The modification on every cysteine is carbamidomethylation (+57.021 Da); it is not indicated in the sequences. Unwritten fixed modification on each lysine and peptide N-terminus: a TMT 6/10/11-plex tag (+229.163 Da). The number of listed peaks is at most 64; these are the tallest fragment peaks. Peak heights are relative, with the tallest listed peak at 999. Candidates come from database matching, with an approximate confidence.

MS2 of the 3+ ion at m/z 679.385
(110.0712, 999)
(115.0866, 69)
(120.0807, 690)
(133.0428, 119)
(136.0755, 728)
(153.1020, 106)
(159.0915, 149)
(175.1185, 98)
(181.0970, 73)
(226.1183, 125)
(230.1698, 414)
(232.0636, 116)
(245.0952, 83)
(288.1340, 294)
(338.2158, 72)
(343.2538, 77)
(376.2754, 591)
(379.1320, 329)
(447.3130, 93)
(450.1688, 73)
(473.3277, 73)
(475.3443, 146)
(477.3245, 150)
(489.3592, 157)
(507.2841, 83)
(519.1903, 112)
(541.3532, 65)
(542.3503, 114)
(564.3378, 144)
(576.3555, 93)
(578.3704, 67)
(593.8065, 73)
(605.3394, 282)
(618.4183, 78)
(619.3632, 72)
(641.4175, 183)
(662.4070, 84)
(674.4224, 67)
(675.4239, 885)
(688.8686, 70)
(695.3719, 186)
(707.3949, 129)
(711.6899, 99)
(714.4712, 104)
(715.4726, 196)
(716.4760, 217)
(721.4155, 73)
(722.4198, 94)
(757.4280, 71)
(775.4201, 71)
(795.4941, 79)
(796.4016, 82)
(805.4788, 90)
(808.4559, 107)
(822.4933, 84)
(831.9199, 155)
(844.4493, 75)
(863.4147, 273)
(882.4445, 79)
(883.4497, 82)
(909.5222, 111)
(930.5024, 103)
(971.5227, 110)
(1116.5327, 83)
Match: VVNVPGLYCSGWVK [0.90]
Modified residues: only the fixed ones | Calculated monoisotopic mass: 2035.1330 Da | Share of listed intensity explained: 24% | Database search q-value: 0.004 | Protein match: NADPH:adrenodoxin oxidoreductase, mitochondrial (Fdxr, Q61578) | Protein positions: 390-403 | Taxon: Mus musculus | Order not shown by the fragments: V1-N3, P5-G6, L7-C9, S10-W12
Identified fragments: 133.0428 [immonium C(cam)]; 136.0755 [immonium Y]; 159.0915 [immonium W]; 230.1698 [whole tag]; 376.2754 [y1]; 475.3443 [y2]; 542.3503 [b3]; 641.4175 [b4]; 795.4941 [b6]; 805.4788 [y5]

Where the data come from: Organism(s): Mus musculus. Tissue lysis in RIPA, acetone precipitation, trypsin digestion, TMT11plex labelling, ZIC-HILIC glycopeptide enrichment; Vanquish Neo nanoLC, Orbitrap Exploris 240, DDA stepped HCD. The peptides come from proteins digested with trypsin. Precursors were fragmented using HCD; instrument: Orbitrap Exploris 240.